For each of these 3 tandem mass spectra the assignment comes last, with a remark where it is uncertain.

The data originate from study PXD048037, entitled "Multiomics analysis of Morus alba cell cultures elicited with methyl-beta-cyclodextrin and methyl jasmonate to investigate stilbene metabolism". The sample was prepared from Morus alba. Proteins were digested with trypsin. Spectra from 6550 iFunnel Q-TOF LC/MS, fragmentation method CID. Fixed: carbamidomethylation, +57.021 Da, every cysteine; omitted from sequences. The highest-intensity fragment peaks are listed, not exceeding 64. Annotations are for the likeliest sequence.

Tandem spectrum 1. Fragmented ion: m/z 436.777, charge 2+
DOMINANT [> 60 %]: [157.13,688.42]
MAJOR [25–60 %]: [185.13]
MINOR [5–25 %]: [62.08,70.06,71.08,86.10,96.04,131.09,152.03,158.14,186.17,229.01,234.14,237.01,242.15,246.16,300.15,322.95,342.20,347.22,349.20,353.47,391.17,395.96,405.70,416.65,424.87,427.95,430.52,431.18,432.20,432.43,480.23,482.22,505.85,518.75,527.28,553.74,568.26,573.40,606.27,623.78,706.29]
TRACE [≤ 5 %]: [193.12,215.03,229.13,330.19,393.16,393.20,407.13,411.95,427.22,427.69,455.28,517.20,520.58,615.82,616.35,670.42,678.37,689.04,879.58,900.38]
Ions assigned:
  86.10 imm L/I
  157.13 a2
  185.13 b2
  234.14 y2
  300.15 b3
  342.20 int. IDL
  347.22 y3
  455.28 int. IDLI
  573.40 y5
  670.42 y6-H2O
  688.42 y6
Top hit: AIDLILSK (leaning)

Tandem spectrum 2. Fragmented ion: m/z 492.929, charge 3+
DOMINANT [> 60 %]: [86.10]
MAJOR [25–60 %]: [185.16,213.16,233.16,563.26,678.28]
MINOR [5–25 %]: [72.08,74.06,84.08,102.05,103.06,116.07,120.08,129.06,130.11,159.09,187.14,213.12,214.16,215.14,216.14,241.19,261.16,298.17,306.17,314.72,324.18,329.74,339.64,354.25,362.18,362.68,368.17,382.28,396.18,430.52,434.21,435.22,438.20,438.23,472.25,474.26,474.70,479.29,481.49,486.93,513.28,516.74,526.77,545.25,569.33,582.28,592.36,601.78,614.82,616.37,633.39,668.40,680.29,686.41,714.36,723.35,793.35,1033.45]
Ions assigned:
  72.08 imm V
  86.10 imm L/I
  185.16 a2
  187.14 int. TL-CO
  213.16 b2
  215.14 int. TL
  339.64 y5 2+
  396.18 y6 2+
  434.21 y3
  438.20 y7-NH3 2+
  486.93 parent-H2O 3+
  516.74 y9-H2O 2+
  545.25 y4-H2O
  563.26 y4
  582.28 y10 2+
  668.40 b7-H2O
  678.28 y5
  686.41 b7
  1033.45 y9-NH3
Top hit: LVTLTGTLDEQMR (confident)

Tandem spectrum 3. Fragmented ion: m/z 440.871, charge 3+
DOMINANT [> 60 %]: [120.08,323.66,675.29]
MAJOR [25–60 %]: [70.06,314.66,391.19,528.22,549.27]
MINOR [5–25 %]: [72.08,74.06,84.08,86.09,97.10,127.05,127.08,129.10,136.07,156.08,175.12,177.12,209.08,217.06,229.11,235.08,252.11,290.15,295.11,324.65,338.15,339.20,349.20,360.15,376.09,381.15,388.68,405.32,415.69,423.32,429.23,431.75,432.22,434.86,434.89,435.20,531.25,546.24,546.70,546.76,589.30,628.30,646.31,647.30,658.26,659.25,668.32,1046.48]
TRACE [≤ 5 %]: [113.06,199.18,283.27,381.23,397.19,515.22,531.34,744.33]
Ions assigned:
  70.06 imm P
  74.06 imm T
  120.08 imm F
  175.12 y1
  252.11 b2
  290.15 y2
  314.66 y6-H2O 2+
  323.66 y6 2+
  338.15 b5 2+
  381.15 b3
  388.68 y7-NH3 2+
  391.19 y3
  397.19 y7 2+
  434.86 parent-H2O 3+
  528.22 b4
  531.25 y5-H2O
  549.27 y5
  628.30 y6-H2O
  646.31 y6
  647.30 a5
  658.26 b5-NH3
  675.29 b5
Top hit: NHEFFPGTTDR (confident)